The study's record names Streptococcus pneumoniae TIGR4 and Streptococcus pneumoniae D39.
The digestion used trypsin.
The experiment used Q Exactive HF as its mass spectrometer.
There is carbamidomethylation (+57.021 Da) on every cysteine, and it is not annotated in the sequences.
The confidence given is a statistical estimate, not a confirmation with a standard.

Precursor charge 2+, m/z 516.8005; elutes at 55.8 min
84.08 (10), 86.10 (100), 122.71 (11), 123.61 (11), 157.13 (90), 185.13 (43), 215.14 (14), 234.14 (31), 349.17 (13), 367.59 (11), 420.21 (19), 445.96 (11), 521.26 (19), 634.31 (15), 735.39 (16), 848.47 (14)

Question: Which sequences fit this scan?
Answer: AIITLTADSK [secure]

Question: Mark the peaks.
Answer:
86.10  immonium L/I
157.13  a2
185.13  b2
234.14  y2
521.26  y5
420.21  y4
735.39  y7
215.14  IT internal
848.47  y8
349.17  y3
84.08  immonium K-17

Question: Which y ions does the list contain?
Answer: y2, y3, y4, y5, y7 and y8.

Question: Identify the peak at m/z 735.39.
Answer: The peak at m/z 735.39 is the ion y7, which here means the last 7 residues (TLTADSK), charge 1+.

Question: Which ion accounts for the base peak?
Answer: The peak at m/z 86.10 comes from immonium L/I, that is, the immonium ion of leucine or isoleucine.